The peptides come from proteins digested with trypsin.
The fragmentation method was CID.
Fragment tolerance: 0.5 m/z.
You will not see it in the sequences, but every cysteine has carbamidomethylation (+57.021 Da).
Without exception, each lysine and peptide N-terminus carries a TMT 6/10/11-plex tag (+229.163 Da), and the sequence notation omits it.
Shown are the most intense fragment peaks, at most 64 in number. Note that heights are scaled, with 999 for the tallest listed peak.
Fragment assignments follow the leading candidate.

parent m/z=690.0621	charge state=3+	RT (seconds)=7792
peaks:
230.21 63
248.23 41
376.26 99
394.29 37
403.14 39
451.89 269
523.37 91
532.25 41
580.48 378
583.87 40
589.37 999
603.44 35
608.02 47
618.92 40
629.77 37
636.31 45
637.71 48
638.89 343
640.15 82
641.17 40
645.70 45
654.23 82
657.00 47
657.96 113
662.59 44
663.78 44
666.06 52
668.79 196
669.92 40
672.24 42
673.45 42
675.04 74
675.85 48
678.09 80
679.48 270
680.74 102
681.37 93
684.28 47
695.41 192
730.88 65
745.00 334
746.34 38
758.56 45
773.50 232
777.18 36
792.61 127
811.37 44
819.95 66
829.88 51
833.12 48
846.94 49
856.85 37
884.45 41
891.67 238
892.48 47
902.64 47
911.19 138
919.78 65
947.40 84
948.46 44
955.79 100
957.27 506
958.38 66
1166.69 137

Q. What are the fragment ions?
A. 376.26 [y1]; 523.37 [y2]; 580.48 [y3]; 679.48 [y4]; 792.61 [y5]; 891.67 [y6]; 1166.69 [y8]; 583.87 [y8^2]; 819.95 [y10^2]; 394.29 [b3^2]; 902.64 [b4]; 451.89 [b4^2]; 589.37 [b6^2]; 638.89 [b7^2]; 695.41 [b8^2]; 745.00 [b9^2]; 773.50 [b10^2]; 846.94 [b11^2]; 892.48 [y6 M+1]

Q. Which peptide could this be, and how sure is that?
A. AEKDCDVLVGFK, 99%

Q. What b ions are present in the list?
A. b3, b4, b6, b7, b8, b9, b10 and b11.

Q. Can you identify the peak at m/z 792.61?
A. The ion observed at m/z 792.61 is y5. It represents the last 5 residues (LVGFK), charge 1+.